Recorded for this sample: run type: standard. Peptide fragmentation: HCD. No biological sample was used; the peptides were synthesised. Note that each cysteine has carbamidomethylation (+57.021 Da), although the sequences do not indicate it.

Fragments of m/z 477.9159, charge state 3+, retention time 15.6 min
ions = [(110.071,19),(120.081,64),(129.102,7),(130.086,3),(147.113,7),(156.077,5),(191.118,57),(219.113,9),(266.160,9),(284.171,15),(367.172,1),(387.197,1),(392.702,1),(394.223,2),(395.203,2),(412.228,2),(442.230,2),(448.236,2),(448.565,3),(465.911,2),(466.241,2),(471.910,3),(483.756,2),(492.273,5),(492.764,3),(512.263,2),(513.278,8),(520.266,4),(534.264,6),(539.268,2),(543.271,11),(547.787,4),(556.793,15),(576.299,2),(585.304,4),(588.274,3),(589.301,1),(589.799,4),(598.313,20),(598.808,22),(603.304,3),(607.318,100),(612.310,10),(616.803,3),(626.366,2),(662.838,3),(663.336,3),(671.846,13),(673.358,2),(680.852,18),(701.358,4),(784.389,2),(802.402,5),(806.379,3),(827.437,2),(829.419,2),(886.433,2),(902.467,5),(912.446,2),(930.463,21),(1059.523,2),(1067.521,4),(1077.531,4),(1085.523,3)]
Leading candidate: AFTERSNLTQHK
Match probability: 0.99
Modified residues: none
Mass error: -0.5 ppm
Bond coverage: 10 of 11
Order taken from the database: S6-N7
Interpreted peaks:
110.071,imm H
120.081,imm F
129.102,y1-H2O+
130.086,y1-NH3+
147.113,y1+
191.118,a2+
219.113,b2+
266.160,y2-H2O+
284.171,y2+
367.172,internal TQH
387.197,internal TER
394.223,y3-H2O+
395.203,y3-NH3+
412.228,y3+
471.910,prec-H2O+++
483.756,y8-NH3++
492.273,y8++
513.278,y4+
534.264,internal FTER
547.787,y9-H2O++
556.793,y9++
588.274,b5-NH3+
598.313,y10-H2O++
598.808,y10-NH3++
607.318,y10++
626.366,y5+
671.846,y11-H2O++
680.852,y11++
806.379,b7+
827.437,y7+